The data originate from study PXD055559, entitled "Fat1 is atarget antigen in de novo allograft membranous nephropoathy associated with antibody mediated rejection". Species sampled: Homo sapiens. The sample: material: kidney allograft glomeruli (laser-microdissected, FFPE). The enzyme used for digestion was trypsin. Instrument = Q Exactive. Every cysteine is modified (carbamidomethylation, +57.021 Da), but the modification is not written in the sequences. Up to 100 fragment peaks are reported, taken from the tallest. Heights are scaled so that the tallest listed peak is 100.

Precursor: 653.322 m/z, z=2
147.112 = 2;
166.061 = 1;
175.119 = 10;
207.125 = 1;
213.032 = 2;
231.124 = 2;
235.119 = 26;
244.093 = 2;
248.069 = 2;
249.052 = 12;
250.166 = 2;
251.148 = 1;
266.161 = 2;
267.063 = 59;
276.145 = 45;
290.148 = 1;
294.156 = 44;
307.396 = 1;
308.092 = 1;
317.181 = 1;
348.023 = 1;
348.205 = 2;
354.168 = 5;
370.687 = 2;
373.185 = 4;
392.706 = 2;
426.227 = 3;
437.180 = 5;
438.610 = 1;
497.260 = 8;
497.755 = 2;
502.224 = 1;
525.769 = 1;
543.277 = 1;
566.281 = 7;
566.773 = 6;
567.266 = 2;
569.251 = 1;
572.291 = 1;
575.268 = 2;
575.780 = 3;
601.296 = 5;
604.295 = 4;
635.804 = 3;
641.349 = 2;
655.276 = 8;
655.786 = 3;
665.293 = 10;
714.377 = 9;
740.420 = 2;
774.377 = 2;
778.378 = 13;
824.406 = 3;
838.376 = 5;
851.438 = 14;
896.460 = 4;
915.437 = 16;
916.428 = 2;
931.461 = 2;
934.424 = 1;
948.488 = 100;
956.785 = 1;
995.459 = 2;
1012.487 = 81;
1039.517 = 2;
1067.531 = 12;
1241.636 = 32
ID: GVHPHIVEM(+15.99)DR (confidence 99%)
Modified residues: oxidation on M9; Matched intensity: 66%; Protein match: Nebulette (NEBL, O76041); Protein positions: 823-833; Order not shown by the fragments: G1-V2
Ion assignments:
175.119	y1
207.125	HP-CO internal
235.119	HP internal
266.161	a3
276.145	b3-H2O
290.148	y2
294.156	b3
348.205	PHI internal
373.185	y3-CH4SO
426.227	b8-H2O++
437.180	y3
502.224	y4-CH4SO
543.277	y9-CH4SO++
575.268	y9++
601.296	y5-CH4SO
641.349	b6
665.293	y5
714.377	y6-CH4SO
740.420	b7
778.378	y6
851.438	y7-CH4SO
915.437	y7
948.488	y8-CH4SO
995.459	y8-NH3
1012.487	y8
1067.531	b10-CH4SO